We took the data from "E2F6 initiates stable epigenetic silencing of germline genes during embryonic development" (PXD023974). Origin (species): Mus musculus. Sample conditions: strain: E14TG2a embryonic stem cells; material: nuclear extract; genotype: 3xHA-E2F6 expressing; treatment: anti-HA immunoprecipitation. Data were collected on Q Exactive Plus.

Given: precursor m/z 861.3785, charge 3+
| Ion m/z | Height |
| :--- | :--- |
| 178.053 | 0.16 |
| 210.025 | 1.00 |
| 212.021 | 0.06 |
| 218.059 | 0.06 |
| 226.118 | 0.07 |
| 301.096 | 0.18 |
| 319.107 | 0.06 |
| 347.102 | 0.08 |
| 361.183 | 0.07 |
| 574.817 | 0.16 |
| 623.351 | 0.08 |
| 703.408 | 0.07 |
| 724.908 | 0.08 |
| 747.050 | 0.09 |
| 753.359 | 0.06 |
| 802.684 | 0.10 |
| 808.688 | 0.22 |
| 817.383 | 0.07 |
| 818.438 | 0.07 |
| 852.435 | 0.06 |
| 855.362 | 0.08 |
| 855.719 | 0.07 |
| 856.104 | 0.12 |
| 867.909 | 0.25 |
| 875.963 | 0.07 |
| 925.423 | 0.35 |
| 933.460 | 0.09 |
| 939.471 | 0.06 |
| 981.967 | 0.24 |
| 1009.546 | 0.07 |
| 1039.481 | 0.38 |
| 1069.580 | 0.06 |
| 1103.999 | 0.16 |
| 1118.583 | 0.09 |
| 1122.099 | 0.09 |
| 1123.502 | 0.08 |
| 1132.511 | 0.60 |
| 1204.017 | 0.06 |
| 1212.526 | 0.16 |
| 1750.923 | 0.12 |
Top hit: GTC[Carbamidomethyl]GEDLDTQEEEGKDDLTKGER
Estimated confidence: confident
Modified residues: carbamidomethylation on C3
Elemental formula: C101H164N30O47S
Precursor mass error: +2.0 ppm
Explained intensity: 58%
Bond coverage: 14 of 22
Protein match: G patch domain-containing protein 4 (Gpatch4, Q3TFK5)
Location: 331-353
Protein's organism: Mus musculus
Order taken from the database: G1-T2, G14-K15, L18-K20, G21-R23
Peak annotations:
| m/z | ion |
|---|---|
| 218.059 | internal C[Carbamidomethyl]G |
| 301.096 | b_3-H2O |
| 319.107 | b_3 |
| 347.102 | internal C[Carbamidomethyl]GE |
| 361.183 | y_3 |
| 703.408 | y_6 |
| 753.359 | y_13²⁺ |
| 808.688 | y_21³⁺ |
| 817.383 | y_14²⁺ |
| 818.438 | y_7 |
| 855.362 | precursor-H2O³⁺ |
| 867.909 | y_15²⁺ |
| 925.423 | y_16²⁺ |
| 933.460 | y_8 |
| 981.967 | y_17²⁺ |
| 1039.481 | y_18²⁺ |
| 1103.999 | y_19²⁺ |
| 1118.583 | y_10 |
| 1123.502 | y_20-H2O²⁺ |
| 1132.511 | y_20²⁺ |
| 1204.017 | y_21-NH3²⁺ |
| 1212.526 | y_21²⁺ |